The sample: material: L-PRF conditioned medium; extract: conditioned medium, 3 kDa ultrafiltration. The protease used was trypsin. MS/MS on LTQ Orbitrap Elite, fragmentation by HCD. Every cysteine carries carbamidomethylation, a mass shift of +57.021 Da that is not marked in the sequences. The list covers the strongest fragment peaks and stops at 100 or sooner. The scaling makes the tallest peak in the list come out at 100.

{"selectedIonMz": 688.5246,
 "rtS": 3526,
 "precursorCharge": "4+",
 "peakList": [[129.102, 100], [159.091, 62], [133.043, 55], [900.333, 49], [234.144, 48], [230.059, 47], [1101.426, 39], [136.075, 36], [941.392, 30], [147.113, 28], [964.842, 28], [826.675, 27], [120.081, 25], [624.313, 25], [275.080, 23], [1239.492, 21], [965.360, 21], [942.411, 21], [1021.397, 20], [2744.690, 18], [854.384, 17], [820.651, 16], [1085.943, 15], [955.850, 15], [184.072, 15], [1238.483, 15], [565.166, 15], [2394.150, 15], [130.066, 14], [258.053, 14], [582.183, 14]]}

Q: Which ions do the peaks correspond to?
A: {"y1": 147.113, "y2": 234.144, "y5": 624.313, "y8": 941.392, "y9": 1101.426, "y10": 1238.483, "y15^2+": 900.333, "y17^2+": 1021.397, "b2": 275.080, "y1-H2O": 129.102, "y16-H2O^2+": 955.850, "b2-NH3": 258.053, "b5-NH3": 565.166, "a1": 133.043, "imm(F)": 120.081, "imm(Y)": 136.075, "imm(W)": 159.091, "y10 M+1": 1239.492}

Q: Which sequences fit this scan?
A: CNSGYKIEGDEEMHCSDDGFWSK
Estimated probability: 99%
Next best: n/a

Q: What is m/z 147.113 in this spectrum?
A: That's y1 at m/z 147.113, in other words the last residue (K), charge 1+.

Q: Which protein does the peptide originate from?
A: Complement factor H (CFH, P08603), residues 178 to 200.